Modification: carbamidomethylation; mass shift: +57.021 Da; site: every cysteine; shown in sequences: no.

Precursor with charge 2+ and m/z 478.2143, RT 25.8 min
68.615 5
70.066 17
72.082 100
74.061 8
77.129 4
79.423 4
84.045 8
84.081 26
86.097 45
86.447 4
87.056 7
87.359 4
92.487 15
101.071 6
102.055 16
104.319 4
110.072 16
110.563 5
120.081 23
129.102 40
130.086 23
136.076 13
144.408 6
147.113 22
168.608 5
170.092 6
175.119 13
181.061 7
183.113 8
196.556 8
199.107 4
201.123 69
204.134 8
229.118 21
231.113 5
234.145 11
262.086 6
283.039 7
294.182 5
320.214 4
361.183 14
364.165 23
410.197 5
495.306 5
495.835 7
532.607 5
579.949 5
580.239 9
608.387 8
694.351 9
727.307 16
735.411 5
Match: VEFSECGK [0.98]
Mods: only the fixed ones; Calculated monoisotopic mass: 954.4117 Da; Matched intensity: 56%; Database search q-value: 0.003; Protein: Macrophage stimulating 1 (MST1, A0A671WGA4); Protein positions: 465-472; Precursor neutral mass: 954.414 Da
Interpreted peaks:
  72.082 imm. V
  84.045 imm. E-H2O
  84.081 imm. K-NH3
  102.055 imm. E
  120.081 imm. F
  129.102 y1-H2O
  130.086 y1-NH3
  147.113 y1
  201.123 a2
  204.134 y2
  229.118 b2
  364.165 y3
  580.239 y5
  727.307 y6

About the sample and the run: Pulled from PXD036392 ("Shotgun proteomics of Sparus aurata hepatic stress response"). In terms of species, the sample is from Sparus aurata. Sample details: material: liver; trial: net handling; time: 45 days. Proteins were cut into peptides with trypsin. Instrument for these spectra: Q Exactive.